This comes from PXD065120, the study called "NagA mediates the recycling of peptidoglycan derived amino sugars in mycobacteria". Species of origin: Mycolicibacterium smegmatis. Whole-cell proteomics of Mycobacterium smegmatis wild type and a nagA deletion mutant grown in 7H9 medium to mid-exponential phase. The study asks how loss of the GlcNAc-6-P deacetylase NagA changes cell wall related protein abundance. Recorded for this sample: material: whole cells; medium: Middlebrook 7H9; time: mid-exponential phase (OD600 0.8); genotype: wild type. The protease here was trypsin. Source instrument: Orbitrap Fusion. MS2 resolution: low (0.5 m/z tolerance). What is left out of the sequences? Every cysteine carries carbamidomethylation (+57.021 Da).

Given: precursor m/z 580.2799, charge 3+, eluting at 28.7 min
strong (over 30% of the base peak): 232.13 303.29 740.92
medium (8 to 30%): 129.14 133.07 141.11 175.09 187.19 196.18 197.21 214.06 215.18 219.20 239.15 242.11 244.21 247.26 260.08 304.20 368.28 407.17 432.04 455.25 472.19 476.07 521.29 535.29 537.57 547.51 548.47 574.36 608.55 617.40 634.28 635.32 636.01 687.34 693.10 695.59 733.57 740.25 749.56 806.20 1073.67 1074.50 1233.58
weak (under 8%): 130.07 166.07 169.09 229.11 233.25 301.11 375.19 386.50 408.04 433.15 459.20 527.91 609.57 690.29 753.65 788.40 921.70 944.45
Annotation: {"a1+": 133.07, "y1+": 175.09, "a2+": 232.13, "b2-H2O+": 242.11, "b2+": 260.08, "y2+": 303.29, "b3+": 407.17, "y9++": 537.57, "y4+": 547.51, "p-H2O+++": 574.36, "y10-H2O++": 608.55, "y10++ or y5-NH3+": 617.40, "y5+": 634.28, "y6+": 733.57, "y12++": 740.25, "y9+": 1073.67, "y9+ iso1": 1074.50, "y10+": 1233.58}
Peptide call: CVFVCPDKVSEDKR (99%)
PTMs: only the fixed ones | Formula: C73H119N21O24S2 | Theoretical neutral mass: 1737.8178 Da | Mass error: +0.0 ppm | Matched intensity: 40% | Bonds covered: 9 of 13 | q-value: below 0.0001 | Protein match: Cystathionine beta-synthase (MSMEG_5270, A0R2X8) | Residues: 90-103 | Measured neutral mass: 1737.818 Da | Order taken from the database: C1-V2, P6-K8, E11-D12